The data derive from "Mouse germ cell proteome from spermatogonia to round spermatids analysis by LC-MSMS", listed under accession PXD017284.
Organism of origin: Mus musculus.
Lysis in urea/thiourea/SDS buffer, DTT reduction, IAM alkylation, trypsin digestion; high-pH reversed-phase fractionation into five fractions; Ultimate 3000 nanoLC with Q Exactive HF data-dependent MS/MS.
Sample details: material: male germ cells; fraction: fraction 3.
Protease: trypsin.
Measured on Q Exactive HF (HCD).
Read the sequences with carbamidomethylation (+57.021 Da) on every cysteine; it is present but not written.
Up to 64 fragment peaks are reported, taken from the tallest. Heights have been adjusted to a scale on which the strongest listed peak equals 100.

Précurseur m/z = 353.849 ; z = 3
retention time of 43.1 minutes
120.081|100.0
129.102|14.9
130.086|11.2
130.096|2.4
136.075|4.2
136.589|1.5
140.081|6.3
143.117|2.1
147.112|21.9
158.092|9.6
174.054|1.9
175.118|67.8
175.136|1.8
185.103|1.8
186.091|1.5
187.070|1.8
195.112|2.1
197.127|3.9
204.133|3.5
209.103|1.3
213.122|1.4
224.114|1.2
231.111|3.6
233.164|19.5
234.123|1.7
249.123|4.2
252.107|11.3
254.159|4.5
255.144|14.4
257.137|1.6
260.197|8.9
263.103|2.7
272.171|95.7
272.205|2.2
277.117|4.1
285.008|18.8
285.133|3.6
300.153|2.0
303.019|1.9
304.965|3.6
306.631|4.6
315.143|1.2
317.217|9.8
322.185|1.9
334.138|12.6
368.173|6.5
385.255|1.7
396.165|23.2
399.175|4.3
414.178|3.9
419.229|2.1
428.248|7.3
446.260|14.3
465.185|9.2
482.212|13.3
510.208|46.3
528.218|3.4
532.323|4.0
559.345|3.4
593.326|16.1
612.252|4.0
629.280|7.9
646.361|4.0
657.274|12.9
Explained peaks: 175.118 = y1 +R; 272.171 = y2 +P; 136.589 = y2^2; 385.255 = y3 +I; 532.323 = y4 +F; 646.361 = y5 +N; 277.117 = b2 +EF; 414.178 = b3 +H; 528.218 = b4 +N; 158.092 = y1-17; 254.159 = y2-18; 255.144 = y2-17; 396.165 = b3-18; 510.208 = b4-18; 657.274 = b5-18; 249.123 = a2; 224.114 = HN-28 internal; 252.107 = HN internal; 257.137 = FH-28 internal; 285.133 = FH internal; 399.175 = FHN internal; 120.081 = imm F
Putative IDs: {"EFHNFIPR": "near certain"}
Modifications: none; Formula: C50H70N14O12; Calculated monoisotopic mass: 1058.5298 Da; Matched intensity: 62%; Bonds covered: 6 of 7; Order not shown by the fragments: E1-F2